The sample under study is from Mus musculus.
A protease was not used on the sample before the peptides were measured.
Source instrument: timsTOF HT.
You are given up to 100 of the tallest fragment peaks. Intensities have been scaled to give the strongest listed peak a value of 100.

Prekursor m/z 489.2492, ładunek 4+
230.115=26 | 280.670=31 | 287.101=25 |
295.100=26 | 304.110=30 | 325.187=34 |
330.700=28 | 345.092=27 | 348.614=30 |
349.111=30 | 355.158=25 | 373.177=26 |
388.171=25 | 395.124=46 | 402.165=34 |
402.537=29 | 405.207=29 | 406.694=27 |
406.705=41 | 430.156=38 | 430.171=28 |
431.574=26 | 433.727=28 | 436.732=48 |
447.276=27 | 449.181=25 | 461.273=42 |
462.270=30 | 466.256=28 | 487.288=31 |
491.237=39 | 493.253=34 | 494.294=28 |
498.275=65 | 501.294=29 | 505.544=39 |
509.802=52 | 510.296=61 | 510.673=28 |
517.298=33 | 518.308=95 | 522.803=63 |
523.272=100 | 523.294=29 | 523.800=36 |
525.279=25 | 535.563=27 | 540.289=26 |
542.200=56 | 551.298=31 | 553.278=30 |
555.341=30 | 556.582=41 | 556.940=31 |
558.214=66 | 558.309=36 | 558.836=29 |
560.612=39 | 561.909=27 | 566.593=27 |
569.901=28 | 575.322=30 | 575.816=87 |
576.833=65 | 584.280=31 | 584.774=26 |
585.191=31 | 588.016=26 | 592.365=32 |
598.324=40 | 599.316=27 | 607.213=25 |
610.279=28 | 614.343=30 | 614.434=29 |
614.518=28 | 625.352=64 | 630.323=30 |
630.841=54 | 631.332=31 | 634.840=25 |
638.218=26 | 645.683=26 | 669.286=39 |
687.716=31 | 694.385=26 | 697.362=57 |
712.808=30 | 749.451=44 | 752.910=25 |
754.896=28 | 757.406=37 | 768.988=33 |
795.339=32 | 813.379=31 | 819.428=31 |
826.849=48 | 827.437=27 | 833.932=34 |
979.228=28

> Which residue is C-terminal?
That is asparagine (N).

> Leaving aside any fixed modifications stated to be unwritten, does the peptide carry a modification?
No modification to report.

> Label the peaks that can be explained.
y2 230.115, y4 523.272, y6 749.451, y9^2+ 518.308, y10^2+ 575.816, y11^2+ 625.352, y12^3+ 466.256, y14^2+ 827.437, b4 430.156, b5 558.214

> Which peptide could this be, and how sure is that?
* EGNEQFVDSAKIIRHPN (confident, 99%)

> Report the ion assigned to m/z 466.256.
m/z 466.256 is y12^3+: the last 12 residues (FVDSAKIIRHPN), charge 3+.

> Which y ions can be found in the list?
y2, y4, y6, y9, y10, y11, y12 and y14.

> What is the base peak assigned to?
mz=523.272; ion=y4; description=the last 4 residues (RHPN), charge 1+